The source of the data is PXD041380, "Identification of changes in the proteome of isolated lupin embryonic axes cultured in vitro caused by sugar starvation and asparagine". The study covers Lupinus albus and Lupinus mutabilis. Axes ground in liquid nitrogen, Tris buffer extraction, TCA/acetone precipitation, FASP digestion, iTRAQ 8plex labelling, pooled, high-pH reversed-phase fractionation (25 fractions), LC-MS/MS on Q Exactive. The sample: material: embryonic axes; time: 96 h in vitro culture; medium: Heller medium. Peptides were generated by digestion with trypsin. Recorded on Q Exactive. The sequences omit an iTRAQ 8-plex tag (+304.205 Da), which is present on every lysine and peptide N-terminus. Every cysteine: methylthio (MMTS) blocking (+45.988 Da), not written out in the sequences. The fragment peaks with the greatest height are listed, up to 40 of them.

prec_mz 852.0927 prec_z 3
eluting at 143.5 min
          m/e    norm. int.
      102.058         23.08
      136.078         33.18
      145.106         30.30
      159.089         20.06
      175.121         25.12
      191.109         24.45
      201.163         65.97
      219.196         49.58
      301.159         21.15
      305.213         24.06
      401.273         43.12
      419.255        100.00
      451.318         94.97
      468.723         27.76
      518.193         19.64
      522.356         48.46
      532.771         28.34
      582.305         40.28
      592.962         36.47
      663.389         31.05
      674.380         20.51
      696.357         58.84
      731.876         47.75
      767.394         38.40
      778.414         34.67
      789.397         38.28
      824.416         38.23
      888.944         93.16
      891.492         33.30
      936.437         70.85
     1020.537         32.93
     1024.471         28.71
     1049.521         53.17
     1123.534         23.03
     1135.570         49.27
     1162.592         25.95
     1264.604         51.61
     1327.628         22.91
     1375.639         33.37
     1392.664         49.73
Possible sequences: {"NPSADM(ox)LLQEDELDFDLIR": 0.99}
Mods: oxidation on M6
Error: -0.5 ppm
Cleavages seen: 13 of 18
Source protein: fructokinase (Lalb_Chr10g0104451, A0A6A5NXB5)
Protein positions: 171-189
Residues whose order the peaks leave open: P2-A4, F15-I18
Interpreted peaks:
175.121  y1+
663.389  y5+
778.414  y6+
891.492  y7+
1020.537  y8+
1135.570  y9+
1264.604  y10+
1392.664  y11+
419.255  b1+
674.380  b4+
789.397  b5+
936.437  b6+
1049.521  b7+
1162.592  b8+
1375.639  y11-NH3+
518.193  internal-PSADM(ox)
305.213  intact tag